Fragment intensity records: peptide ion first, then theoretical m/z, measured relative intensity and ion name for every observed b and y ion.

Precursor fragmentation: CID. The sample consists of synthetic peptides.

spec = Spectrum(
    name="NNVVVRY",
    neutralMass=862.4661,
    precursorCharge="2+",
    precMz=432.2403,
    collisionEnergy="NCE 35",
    ms2={182.08: (0.09, "y1"), 229.09: (0.36, "b2"), 328.16: (0.74, "b3"), 338.18: (0.15, "y2"), 341.70: (0.12, "b6++"), 375.22: (0.04, "y6++"), 437.25: (0.23, "y3"), 526.30: (0.06, "b5"), 536.32: (1.00, "y4"), 635.39: (0.41, "y5"), 682.40: (0.11, "b6"), 749.43: (0.01, "y6")}
)

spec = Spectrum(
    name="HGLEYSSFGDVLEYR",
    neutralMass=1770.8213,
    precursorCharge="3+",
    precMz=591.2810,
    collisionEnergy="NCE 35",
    ms2={175.12: (0.02, "y1"), 290.66: (0.05, "y4++"), 308.17: (0.01, "b3"), 338.18: (0.28, "y2"), 340.19: (0.06, "y5++"), 344.16: (0.02, "b6++"), 387.67: (0.01, "b7++"), 426.22: (0.10, "y7++"), 437.21: (0.15, "b4"), 461.21: (0.14, "b8++"), 467.22: (0.45, "y3"), 489.72: (0.16, "b9++"), 499.75: (0.27, "y8++"), 543.27: (0.13, "y9++"), 547.23: (0.27, "b10++"), 580.31: (1.00, "y4"), 596.77: (0.09, "b11++"), 600.28: (0.09, "b5"), 653.31: (0.63, "b12++"), 668.31: (0.02, "y11++"), 679.38: (0.10, "y5"), 687.31: (0.11, "b6"), 717.83: (0.43, "b13++"), 732.84: (0.02, "y12++"), 774.34: (0.25, "b7"), 789.38: (0.02, "y13++"), 794.40: (0.12, "y6"), 799.36: (0.09, "b14++"), 851.43: (0.30, "y7"), 921.41: (0.07, "b8"), 978.43: (0.02, "b9"), 998.49: (0.09, "y8"), 1085.53: (0.01, "y9"), 1093.46: (0.11, "b10"), 1192.53: (0.04, "b11")}
)

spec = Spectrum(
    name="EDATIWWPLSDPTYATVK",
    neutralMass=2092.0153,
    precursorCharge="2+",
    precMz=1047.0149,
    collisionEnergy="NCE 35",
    ms2={418.27: (0.01, "y4"), 530.25: (0.04, "b5"), 581.33: (0.01, "y5"), 689.36: (0.02, "y12++"), 716.33: (0.08, "b6"), 779.43: (0.07, "y7"), 782.40: (0.03, "y13++"), 838.94: (0.02, "y14++"), 889.46: (0.02, "y15++"), 894.46: (0.07, "y8"), 902.40: (0.17, "b7"), 981.49: (0.07, "y9"), 982.49: (0.03, "y17++"), 999.46: (0.01, "b8"), 1094.57: (0.03, "y10"), 1112.54: (0.02, "b9"), 1191.63: (1.00, "y11"), 1199.57: (0.03, "b10"), 1314.60: (0.03, "b11"), 1377.70: (0.38, "y12"), 1563.78: (0.24, "y13"), 1676.87: (0.02, "y14")}
)

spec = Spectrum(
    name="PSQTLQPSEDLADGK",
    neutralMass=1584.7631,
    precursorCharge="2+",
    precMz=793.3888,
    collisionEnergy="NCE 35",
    ms2={313.15: (0.05, "b3"), 319.16: (0.02, "y3"), 390.20: (0.02, "y4"), 414.20: (0.05, "b4"), 503.28: (0.05, "y5"), 527.28: (0.11, "b5"), 530.25: (0.01, "y10++"), 586.79: (0.02, "y11++"), 618.31: (0.04, "y6"), 637.32: (0.13, "y12++"), 655.34: (0.38, "b6"), 701.35: (0.06, "y13++"), 744.86: (0.02, "y14++"), 747.35: (0.03, "y7"), 752.39: (0.03, "b7"), 834.38: (0.03, "y8"), 931.44: (1.00, "y9"), 968.47: (0.02, "b9"), 1059.50: (0.23, "y10"), 1083.50: (0.04, "b10"), 1172.58: (0.09, "y11"), 1196.58: (0.02, "b11"), 1267.62: (0.02, "b12"), 1273.63: (0.06, "y12"), 1382.64: (0.07, "b13")}
)